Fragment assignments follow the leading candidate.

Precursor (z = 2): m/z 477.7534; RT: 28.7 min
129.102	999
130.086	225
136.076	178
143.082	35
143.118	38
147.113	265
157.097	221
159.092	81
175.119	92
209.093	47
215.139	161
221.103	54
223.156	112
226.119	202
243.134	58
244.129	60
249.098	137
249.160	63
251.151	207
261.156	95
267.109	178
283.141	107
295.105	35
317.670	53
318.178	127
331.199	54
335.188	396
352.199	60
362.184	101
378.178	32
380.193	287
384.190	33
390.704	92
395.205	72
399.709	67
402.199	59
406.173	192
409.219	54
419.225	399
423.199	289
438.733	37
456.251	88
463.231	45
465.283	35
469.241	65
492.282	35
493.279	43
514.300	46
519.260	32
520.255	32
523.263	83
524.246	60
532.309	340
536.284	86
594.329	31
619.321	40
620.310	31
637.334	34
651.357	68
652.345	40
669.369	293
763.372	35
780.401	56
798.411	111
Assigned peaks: {"a1": 129.10, "y4": 419.23, "y6++": 335.19, "y5": 532.31, "y6": 669.37, "b3": 423.20, "internal-EHL": 380.19, "y1": 147.11, "y1-NH3": 130.09, "b1": 157.10, "internal-HL": 251.15, "internal-EH": 267.11, "internal-LT": 215.14, "internal-EH-H2O": 249.10, "y3": 318.18, "internal-HL-CO": 223.16, "y7": 798.41, "internal-EHL-H2O": 362.18, "y2": 261.16, "y7-H2O++": 390.70, "b4": 536.28, "a3": 395.21, "y6-H2O": 651.36, "y7++": 399.71, "parent-NH3++": 469.24, "y2-NH3": 244.13, "internal-HLT": 352.20, "y4-NH3": 402.20, "y7-H2O": 780.40, "internal-HLTG": 409.22, "y5-H2O": 514.30, "b5-H2O": 619.32, "y6-NH3": 652.35, "b5": 637.33}
Peptide call: [+43.0058]-LEHLTGNK - 99%
PTMs: carbamylation on the N-terminus
Error: -0.8 ppm
Matched intensity: 75%
Protein match: Rho-associated protein kinase 1 (ROCK1, Q13464)
Protein positions: 755-762

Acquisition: The sample was sourced from Homo sapiens. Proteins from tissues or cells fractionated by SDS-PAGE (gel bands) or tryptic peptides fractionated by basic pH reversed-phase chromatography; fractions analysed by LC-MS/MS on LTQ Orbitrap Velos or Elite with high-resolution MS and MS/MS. Conditions of this sample: clinical group: histologically normal; time: adult; material: monocytes; extract: basic reversed-phase peptide fractionation; method: basic reversed-phase fractionation, LTQ Orbitrap Elite; fraction: 08. Digestion of the proteins employed trypsin. Note that fragmentation was by HCD.